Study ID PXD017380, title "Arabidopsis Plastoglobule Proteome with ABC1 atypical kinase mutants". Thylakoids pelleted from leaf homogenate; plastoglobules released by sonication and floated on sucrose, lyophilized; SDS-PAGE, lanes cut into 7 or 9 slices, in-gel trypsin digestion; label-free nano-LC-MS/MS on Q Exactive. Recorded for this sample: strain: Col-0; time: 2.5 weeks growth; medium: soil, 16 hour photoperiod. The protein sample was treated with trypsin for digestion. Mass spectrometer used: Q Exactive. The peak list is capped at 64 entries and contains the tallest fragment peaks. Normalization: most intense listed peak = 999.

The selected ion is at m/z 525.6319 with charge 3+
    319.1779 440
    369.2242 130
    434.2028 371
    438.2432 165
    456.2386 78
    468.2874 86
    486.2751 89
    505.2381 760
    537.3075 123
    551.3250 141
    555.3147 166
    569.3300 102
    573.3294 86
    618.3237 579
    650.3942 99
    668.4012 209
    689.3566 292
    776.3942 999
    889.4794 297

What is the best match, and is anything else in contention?
1. TATLVSIISALADSGR - 0.99

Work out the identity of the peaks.
y3 = 319.1779 | y4 = 434.2028 | b5-H2O = 468.2874 | y5 = 505.2381 | b6-H2O = 555.3147 | b6 = 573.3294 | y6 = 618.3237 | b7-H2O = 668.4012 | y7 = 689.3566 | y8 = 776.3942 | y9 = 889.4794

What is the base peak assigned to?
m/z 776.3942 is due to y8, that is, the last 8 residues (SALADSGR), charge 1+.